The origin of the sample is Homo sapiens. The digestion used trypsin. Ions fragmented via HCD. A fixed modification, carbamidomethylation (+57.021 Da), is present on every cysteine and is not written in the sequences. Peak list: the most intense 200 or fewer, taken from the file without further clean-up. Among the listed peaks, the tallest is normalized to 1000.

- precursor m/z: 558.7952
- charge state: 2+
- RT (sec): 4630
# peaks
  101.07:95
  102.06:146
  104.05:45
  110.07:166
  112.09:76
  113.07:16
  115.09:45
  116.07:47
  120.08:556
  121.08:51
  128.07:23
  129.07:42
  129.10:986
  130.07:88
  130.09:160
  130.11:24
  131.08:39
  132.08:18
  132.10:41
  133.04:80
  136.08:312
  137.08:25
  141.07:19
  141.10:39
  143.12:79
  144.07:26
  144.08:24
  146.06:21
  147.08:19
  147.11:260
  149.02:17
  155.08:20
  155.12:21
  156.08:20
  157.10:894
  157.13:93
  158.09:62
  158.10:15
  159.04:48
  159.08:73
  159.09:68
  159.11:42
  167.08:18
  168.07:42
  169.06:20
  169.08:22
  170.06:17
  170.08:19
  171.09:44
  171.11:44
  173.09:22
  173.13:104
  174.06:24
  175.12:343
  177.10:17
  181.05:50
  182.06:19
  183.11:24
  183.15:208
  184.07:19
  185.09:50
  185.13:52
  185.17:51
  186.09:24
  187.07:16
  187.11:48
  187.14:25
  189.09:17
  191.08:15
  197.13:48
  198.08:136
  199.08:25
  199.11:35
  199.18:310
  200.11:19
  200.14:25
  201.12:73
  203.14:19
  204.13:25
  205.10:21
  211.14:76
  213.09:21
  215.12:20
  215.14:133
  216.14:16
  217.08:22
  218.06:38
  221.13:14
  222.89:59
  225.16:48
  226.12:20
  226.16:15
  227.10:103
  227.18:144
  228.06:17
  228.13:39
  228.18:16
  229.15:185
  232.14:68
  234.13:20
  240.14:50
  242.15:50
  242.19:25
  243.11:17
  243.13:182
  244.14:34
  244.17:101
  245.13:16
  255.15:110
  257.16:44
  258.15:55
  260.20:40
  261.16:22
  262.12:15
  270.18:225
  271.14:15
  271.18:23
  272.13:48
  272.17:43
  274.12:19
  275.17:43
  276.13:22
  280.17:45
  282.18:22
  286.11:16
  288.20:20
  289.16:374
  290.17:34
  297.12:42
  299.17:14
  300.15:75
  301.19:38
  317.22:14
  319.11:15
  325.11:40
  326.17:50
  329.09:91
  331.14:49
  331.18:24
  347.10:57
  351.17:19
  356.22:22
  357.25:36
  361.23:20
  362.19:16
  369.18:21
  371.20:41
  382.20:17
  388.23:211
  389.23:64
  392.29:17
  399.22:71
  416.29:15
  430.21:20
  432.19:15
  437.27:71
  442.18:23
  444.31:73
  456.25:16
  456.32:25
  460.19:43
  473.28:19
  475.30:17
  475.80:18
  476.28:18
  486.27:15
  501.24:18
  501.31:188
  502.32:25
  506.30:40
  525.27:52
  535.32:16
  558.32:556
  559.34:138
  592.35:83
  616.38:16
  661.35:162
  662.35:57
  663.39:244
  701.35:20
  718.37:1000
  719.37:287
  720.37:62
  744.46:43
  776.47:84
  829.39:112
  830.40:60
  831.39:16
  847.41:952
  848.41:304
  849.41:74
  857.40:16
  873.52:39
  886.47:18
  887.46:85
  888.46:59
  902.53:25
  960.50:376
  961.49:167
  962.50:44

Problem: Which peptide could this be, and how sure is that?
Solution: (carb)-LLEGCLVGGR
Assignment confidence: 99%

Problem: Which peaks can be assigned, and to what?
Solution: 102.06 -> Imm-E, 112.09 -> Imm-R-NH3, 129.10 -> a1, 130.11 -> a1 isotope, 133.04 -> Imm-C(cam), 157.10 -> b1, 158.09 -> y1-NH3, 158.10 -> b1 isotope, 159.08 -> int. EG-CO, 169.06 -> int. EG-H2O, 175.12 -> y1, 187.07 -> int. EG, 215.12 -> y2-NH3, 215.14 -> int. LE-CO, 216.14 -> int. LE-CO isotope, 218.06 -> int. GC, 232.14 -> y2, 242.19 -> a2, 243.13 -> int. LE, 244.14 -> int. LE isotope, 270.18 -> b2, 271.18 -> b2 isotope, 272.13 -> y3-NH3, 274.12 -> int. CL, 289.16 -> y3, 290.17 -> y3 isotope, 300.15 -> int. LEG, 329.09 -> int. EGC-H2O, 331.14 -> int. GCL, 331.18 -> y6^2, 347.10 -> int. EGC, 371.20 -> y4-NH3, 388.23 -> y4, 399.22 -> b3, 430.21 -> int. GCLV, 456.25 -> b4, 460.19 -> int. LEGC, 501.31 -> y5, 502.32 -> y5 isotope, 661.35 -> y6, 662.35 -> y6 isotope, 718.37 -> y7, 719.37 -> y7 isotope, 720.37 -> y7 2nd isotope, 829.39 -> y8-H2O, 830.40 -> y8-H2O isotope, 847.41 -> y8, 848.41 -> y8 isotope, 849.41 -> y8 2nd isotope, 960.50 -> y9, 961.49 -> y9 isotope, 962.50 -> y9 2nd isotope